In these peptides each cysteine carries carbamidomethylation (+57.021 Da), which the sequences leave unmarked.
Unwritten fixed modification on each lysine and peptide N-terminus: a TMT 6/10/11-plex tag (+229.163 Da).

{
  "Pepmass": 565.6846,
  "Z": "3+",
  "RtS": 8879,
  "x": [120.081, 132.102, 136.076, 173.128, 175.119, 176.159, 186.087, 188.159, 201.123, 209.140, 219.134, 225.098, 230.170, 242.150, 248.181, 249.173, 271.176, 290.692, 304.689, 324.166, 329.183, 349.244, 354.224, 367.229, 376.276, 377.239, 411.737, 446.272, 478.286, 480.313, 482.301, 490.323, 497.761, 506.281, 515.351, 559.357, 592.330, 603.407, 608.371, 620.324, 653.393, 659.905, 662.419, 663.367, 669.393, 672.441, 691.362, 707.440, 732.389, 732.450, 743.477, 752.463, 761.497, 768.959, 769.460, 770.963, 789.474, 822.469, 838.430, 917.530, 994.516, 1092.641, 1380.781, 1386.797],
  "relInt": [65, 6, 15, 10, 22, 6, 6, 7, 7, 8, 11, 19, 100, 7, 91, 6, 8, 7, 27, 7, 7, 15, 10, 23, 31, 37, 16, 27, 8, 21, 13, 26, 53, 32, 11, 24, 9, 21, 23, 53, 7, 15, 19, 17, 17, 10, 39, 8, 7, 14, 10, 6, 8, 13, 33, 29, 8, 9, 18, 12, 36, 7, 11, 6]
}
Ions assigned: 120.08 = imm F, 230.17 = cleaved tag, 349.24 = a1, 376.28 = y1, 377.24 = b1, 482.30 = y6²⁺, 490.32 = b2, 515.35 = y2-NH3, 603.41 = b3, 659.91 = y9²⁺, 662.42 = y3-NH3, 732.45 = b4, 789.47 = b5, 917.53 = b6, 1092.64 = y7
Sequences that fit:
1. FLLEGQVFRK	very high
Formula: C75[13C]8H133N17[15N]2O18
Explained intensity: 31%
Bond coverage: 7 of 9
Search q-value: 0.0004
Organism: Homo sapiens
Observed mass: 1694.032 Da
Order not shown by the fragments: V7-R9

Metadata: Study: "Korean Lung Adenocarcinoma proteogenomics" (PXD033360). This one is from Homo sapiens. Experimental condition: material: lung tissue; clinical group: never-smoker lung adenocarcinoma without EGFR or ALK alteration; extract: tryptic peptides, high-pH reversed-phase fraction, global proteome; fraction: 6. Protease: trypsin. The fragmentation method was HCD, and the measurements were made on Q Exactive.